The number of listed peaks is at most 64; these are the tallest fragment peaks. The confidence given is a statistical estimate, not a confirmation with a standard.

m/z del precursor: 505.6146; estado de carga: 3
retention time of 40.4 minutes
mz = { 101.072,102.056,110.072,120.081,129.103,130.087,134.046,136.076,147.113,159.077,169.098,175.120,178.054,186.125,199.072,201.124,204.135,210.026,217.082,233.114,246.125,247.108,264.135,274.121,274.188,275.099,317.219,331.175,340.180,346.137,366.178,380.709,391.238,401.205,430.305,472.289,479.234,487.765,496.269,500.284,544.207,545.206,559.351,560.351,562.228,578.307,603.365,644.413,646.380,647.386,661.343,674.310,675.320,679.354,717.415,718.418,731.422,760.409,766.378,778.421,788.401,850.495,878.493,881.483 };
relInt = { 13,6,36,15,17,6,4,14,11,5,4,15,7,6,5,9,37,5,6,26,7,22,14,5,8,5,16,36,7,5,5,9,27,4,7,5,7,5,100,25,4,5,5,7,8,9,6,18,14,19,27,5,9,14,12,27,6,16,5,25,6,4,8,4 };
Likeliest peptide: RLYAVQFHPEVR
Match confidence: 0.99
Chemical formula: C70H107N21O17; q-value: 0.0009; Protein match: GMP synthase [glutamine-hydrolyzing] (guaA, A0ABT6TQW2); Location: 161-172; Precursor neutral mass: 1513.822 Da; Stretches of unproven order: R1-V5, P9-E10
Peak labels:
101.072: imm. Q
102.056: imm. E
110.072: imm. H
120.081: imm. F
136.076: imm. Y
175.120: y1
274.188: y2
500.284: y4
603.365: b5
731.422: b6
850.495: a7
878.493: b7

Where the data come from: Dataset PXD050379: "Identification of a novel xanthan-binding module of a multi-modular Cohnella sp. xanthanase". The origin of the sample is Cohnella sp. Recorded for this sample: strain: 56 VKM B-36720; genome: JAZDQE000000000; material: culture supernatant (secretome); extract: in-gel tryptic digest. Proteolysis: trypsin. MS2 spectra: HCD, acquired on Q Exactive HF.